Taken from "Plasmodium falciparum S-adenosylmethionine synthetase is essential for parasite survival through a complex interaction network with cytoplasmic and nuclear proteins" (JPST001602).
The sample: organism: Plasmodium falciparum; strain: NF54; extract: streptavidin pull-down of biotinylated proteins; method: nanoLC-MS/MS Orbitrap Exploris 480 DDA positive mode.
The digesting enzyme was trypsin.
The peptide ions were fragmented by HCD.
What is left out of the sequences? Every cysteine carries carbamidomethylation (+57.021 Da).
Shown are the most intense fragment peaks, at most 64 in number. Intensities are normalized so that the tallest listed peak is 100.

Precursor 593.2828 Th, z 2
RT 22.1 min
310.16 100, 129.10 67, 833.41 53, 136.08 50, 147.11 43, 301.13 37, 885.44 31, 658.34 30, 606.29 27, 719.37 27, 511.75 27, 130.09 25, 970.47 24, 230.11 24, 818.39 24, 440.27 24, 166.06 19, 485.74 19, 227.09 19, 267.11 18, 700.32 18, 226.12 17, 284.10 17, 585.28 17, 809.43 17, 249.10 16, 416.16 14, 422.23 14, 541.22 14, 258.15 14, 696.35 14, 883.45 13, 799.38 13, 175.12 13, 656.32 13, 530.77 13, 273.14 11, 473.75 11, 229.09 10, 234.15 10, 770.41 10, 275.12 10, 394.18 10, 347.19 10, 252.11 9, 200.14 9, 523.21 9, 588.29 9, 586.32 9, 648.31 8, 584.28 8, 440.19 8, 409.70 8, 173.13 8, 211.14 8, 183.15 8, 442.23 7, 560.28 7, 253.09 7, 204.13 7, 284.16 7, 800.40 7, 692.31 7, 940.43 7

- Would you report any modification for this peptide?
  No, none.

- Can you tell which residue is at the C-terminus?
  It is lysine (K).

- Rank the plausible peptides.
  YHDIYFAEK, confident, 99%

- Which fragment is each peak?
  [(147.11, "y1"), (347.19, "y3"), (770.41, "y6"), (885.44, "y7"), (511.75, "y8²⁺"), (301.13, "b2"), (416.16, "b3"), (692.31, "b5"), (129.10, "y1-H2O"), (130.09, "y1-NH3"), (258.15, "y2-H2O"), (273.14, "a2"), (584.28, "p-H2O²⁺"), (136.08, "Y immonium")]

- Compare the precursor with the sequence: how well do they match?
  Compared with the calculated m/z (593.2824), the error amounts to +0.7 ppm.

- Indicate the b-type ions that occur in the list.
  b2, b3 and b5.

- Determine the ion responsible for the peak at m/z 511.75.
  Assignment for m/z 511.75: y8²⁺, i.e. the last 8 residues (HDIYFAEK), charge 2+.

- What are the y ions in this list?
  y1, y3, y6, y7 and y8.